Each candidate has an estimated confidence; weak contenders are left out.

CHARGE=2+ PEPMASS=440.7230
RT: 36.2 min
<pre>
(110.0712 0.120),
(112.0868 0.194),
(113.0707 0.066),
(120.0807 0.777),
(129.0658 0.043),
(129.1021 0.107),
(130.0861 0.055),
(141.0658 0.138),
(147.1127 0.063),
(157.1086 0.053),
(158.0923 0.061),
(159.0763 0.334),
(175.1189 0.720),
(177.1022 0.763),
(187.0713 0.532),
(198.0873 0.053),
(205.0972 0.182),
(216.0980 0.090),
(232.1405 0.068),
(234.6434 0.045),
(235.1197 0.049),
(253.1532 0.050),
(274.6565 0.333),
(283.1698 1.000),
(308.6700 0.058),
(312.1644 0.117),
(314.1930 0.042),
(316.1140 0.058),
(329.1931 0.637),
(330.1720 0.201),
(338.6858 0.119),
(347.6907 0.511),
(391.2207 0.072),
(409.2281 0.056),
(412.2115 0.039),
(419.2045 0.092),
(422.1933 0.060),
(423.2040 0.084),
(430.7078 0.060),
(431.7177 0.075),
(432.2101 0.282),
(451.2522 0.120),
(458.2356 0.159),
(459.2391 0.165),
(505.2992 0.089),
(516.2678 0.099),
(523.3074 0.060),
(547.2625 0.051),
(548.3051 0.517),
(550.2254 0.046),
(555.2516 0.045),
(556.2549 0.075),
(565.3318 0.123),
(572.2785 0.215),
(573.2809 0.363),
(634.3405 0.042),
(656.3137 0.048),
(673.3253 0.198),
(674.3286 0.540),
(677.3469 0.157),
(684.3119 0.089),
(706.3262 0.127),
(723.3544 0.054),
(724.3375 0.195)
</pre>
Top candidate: GEEPHRR [very high, 98%]
PTMs: none | Formula: C35H57N15O12 | Bonds covered: 5 of 6 | Protein match: RNA-binding protein KhpB (khpB, A0A857DMK8) | Protein's organism: Dehalobacter restrictus | Observed mass: 879.431 Da | Peptide ends: one end was not made by the enzyme | Stretches of unproven order: P4-H5
Interpreted peaks: imm. H = 110.0712, imm. R-NH3 = 112.0868, y1-H2O = 157.1086, y1-NH3 = 158.0923, a2 = 159.0763, y1 = 175.1189, b2 = 187.0713, int PH = 235.1197, y4-NH3++ = 274.6565, y4++ = 283.1698, y2-NH3 = 314.1930, b3 = 316.1140, y5-H2O++ = 338.6858, y5++ = 347.6907, int PHR = 391.2207, y6++ = 412.2115, prec-H2O++ = 431.7177, prec-NH3++ = 432.2101, y3-NH3 = 451.2522, y4-NH3 = 548.3051, b5 = 550.2254, y4 = 565.3318, y5-NH3 = 677.3469, b6 = 706.3262

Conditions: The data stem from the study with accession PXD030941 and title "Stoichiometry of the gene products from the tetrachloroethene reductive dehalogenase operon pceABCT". The sample was sourced from Dehalobacter restrictus. For digestion, trypsin was used. Acquired on Orbitrap Exploris 480 with HCD.